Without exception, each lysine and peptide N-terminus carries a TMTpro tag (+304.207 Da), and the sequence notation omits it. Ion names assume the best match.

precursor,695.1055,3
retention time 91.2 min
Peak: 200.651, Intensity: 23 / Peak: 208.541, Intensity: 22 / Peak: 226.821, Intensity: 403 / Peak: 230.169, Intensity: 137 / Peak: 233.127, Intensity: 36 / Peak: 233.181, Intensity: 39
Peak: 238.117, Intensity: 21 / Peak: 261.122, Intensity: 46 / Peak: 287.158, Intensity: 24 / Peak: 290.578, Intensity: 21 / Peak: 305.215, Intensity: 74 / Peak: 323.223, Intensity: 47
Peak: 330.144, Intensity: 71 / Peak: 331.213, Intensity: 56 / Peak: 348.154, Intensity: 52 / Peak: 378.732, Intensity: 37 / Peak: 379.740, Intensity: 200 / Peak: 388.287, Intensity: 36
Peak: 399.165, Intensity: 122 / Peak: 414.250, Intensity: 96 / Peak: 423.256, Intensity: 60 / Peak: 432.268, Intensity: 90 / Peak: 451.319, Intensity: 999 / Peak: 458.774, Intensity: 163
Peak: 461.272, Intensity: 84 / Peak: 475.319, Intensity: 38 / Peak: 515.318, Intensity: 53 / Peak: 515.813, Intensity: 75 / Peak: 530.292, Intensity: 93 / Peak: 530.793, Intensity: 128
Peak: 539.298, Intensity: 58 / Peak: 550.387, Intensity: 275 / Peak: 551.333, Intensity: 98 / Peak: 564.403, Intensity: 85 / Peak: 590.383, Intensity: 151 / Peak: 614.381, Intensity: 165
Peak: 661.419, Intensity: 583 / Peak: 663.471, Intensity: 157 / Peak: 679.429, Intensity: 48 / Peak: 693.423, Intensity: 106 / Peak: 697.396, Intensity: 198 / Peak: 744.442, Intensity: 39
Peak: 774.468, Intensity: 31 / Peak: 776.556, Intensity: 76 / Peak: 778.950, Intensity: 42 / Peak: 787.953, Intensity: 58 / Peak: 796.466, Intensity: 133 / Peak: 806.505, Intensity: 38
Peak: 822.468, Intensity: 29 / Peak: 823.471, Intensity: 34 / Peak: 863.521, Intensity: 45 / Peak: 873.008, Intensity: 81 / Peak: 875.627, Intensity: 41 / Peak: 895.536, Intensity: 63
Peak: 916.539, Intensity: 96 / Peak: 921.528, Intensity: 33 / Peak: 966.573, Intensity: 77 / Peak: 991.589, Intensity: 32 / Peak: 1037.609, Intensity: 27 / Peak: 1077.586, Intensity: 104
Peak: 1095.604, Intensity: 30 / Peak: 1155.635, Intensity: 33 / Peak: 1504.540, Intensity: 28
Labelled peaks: 451.32 y1+ | 550.39 y2+ | 663.47 y3+ | 776.56 y4+ | 875.63 y5+ | 590.38 b3+ | 661.42 b4+ | 921.53 b6+ | 1095.60 b8+ | 1077.59 b8-H2O+ | 330.14 int. PYS-H2O | 348.15 int. PYS | 305.22 whole tag
Candidate: ATLAPYSSLVLLVK
ID confidence: confident, 99%
Elemental formula: C86[13C]14H169N17[15N]4O25; Calculated mass: 2082.2950 Da; Precursor mass error: -0.1 ppm; Matched intensity: 41%; Backbone bonds with an ion: 9 of 13; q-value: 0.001; Protein: Alpha-amylase (amy, Q6MNM3); Protein positions: 462-475; Observed mass: 2082.295 Da; Residues the ladder does not order: A1-L3, P5-Y6

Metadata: Organism: Bdellovibrio bacteriovorus HD100. Sample details: strain: HD100 and K-12 MG1655; material: cell pellet; genotype: wild type; medium: Ca/HEPES buffer. Protease: trypsin. MS used: Orbitrap Fusion Lumos.